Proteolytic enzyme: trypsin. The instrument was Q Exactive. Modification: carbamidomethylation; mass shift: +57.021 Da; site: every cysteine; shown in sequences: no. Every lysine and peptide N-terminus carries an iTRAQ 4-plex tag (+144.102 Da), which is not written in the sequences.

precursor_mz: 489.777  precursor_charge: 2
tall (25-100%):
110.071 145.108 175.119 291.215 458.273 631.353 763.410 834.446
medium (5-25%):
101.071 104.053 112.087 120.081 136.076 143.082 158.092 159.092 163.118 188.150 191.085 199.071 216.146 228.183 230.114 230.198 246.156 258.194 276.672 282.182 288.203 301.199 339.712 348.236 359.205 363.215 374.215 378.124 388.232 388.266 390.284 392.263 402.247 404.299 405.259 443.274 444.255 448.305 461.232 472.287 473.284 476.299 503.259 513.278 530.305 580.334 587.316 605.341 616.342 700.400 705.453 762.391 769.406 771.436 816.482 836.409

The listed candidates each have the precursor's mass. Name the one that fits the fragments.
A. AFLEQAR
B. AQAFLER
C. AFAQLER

Answer: A
Matched b and y fragment ions: 10 for A, 3 for B and 5 for C.

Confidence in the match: confident, 99%
Peak identities:
ion	m/z
Q immonium	101.071
R-NH3 immonium	112.087
F immonium	120.081
whole tag	145.108
y1-NH3	158.092
y1	175.119
a1	188.150
b1	216.146
y2	246.156
b2	363.215
y3	374.215
a3	448.305
b3	476.299
y4	503.259
b4	605.341
y5	616.342
y6	763.410